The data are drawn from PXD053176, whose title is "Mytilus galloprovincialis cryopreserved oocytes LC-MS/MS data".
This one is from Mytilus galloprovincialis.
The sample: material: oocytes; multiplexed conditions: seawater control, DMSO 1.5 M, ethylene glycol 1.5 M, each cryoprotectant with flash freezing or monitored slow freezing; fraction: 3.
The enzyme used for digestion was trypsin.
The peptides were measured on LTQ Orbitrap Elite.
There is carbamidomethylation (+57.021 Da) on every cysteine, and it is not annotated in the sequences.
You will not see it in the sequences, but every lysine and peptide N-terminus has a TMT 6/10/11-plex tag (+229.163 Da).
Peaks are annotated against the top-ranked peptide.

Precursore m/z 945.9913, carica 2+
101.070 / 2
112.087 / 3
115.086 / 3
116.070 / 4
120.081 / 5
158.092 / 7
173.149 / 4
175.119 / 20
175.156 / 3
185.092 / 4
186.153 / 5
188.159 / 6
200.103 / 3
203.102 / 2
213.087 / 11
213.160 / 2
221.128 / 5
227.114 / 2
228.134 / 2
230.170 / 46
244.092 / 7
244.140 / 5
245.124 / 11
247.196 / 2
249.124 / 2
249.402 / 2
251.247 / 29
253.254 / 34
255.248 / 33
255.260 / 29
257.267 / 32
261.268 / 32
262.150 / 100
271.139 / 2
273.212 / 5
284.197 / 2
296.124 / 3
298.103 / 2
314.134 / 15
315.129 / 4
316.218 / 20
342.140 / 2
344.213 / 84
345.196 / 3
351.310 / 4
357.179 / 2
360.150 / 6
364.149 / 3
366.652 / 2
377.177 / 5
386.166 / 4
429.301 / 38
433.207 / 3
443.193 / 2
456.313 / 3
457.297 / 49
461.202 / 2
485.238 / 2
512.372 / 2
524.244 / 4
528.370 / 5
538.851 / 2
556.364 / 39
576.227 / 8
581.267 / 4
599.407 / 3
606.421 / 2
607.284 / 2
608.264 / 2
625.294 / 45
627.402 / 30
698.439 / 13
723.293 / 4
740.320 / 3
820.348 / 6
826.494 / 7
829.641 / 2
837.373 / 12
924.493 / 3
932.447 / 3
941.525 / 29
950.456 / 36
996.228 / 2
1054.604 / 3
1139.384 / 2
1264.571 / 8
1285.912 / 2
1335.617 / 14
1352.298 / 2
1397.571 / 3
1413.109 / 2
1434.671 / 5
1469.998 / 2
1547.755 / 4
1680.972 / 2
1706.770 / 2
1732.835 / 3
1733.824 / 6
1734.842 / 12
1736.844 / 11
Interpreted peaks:
175.119 y1
262.150 y2
377.177 y3
524.244 y4
625.294 y5
740.320 y6
837.373 y7
950.456 y8
1264.571 y11
1335.617 y12
1434.671 y13
1547.755 y14
344.213 b1
457.297 b2
556.364 b3
627.402 b4
698.439 b5
826.494 b6
941.525 b7
1054.604 b8
158.092 y1-NH3
244.140 y2-H2O
245.124 y2-NH3
360.150 y3-NH3
607.284 y5-H2O
608.264 y5-NH3
723.293 y6-NH3
820.348 y7-NH3
932.447 y8-H2O
924.493 b7-NH3
316.218 a1
429.301 a2
528.370 a3
599.407 a4
185.092 internal PD-CO
200.103 internal AQ
213.087 internal PD
213.160 internal IV
221.128 internal TF-CO
244.092 internal QD
249.124 internal TF
271.139 internal AAQ
284.197 internal IVA
296.124 internal PDT-H2O
314.134 internal PDT
315.129 internal AQD
357.179 internal QDL
364.149 internal DTF
386.166 internal AAQD
461.202 internal PDTF
576.227 internal PDTFD
101.070 imm(Q)
112.087 imm(R-NH3)
120.081 imm(F)
230.170 intact tag
Best candidate: NIVAAQDLPDTFDSR (prob. 99%)
Precursor error: -0.3 ppm | Bonds covered: 14 of 14 | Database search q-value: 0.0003 | From protein: Cathepsin B-like cysteine proteinase (MGAL_10B076451, A0A8B6DHE3) | Residues: 77-91 | Organism: Mytilus galloprovincialis | Precursor neutral mass: 1889.968 Da